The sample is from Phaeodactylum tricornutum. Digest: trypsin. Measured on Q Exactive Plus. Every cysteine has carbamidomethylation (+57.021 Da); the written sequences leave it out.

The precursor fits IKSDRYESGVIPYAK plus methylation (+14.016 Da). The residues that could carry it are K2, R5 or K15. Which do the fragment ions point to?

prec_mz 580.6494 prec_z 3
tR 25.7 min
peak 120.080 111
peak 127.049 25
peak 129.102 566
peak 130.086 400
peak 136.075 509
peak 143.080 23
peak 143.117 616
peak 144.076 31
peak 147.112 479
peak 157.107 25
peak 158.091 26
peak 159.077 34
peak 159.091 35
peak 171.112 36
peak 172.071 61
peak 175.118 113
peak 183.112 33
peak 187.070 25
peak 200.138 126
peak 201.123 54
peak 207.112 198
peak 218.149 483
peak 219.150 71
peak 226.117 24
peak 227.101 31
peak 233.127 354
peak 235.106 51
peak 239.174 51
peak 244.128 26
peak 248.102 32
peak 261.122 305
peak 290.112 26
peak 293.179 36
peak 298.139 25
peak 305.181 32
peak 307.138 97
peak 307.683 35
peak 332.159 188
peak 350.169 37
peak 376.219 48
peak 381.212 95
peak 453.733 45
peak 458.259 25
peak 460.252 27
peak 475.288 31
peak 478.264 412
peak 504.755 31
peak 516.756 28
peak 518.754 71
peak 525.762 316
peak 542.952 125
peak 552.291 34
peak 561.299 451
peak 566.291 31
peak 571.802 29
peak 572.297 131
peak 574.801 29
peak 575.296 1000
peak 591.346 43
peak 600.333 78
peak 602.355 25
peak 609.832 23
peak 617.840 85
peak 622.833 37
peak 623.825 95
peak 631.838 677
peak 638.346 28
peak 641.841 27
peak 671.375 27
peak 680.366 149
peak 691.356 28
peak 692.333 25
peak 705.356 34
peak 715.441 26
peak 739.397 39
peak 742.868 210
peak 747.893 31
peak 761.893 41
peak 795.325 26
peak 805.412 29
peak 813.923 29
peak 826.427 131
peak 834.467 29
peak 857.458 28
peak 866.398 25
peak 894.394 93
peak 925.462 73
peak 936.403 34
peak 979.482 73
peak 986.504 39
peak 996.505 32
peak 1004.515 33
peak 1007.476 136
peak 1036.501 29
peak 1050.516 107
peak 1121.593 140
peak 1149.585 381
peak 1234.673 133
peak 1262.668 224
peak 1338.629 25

Modification at K2 explains b4 at 458.259, y11^2 at 641.841 and y13^2 at 742.868; modification at R5 does not. Judged by y2 at 218.149, b10^2 at 575.296 and b11^2 at 631.838, the fit is to K2 and not to K15. The modification is placed on K2, which gives IK[Methyl]SDRYESGVIPYAK.

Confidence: 90%
Matched peaks: 147.11: y1 | 218.15: y2 | 381.21: y3 | 478.26: y4 | 591.35: y5 | 834.47: y8 | 641.84: y11^2 | 742.87: y13^2 | 813.92: y14^2 | 542.95: y14^3 | 458.26: b4 | 307.68: b5^2 | 453.73: b7^2 | 1050.52: b9 | 525.76: b9^2 | 1149.59: b10 | 575.30: b10^2 | 1262.67: b11 | 631.84: b11^2 | 680.37: b12^2 | 761.89: b13^2 | 129.10: y1-H2O | 130.09: y1-NH3 | 200.14: y2-H2O | 201.12: y2-NH3 | 460.25: y4-H2O | 805.41: y14-NH3^2 | 239.17: b2-NH3 | 516.76: b9-H2O^2 | 566.29: b10-H2O^2 | 622.83: b11-H2O^2 | 1121.59: a10 | 1234.67: a11 | 207.11: internal YA-CO | 226.12: internal SGV-H2O | 233.13: internal PY-CO | 235.11: internal YA | 244.13: internal SGV | 261.12: internal PY | 332.16: internal PYA | 136.08: immonium Y | 219.15: y2 M+1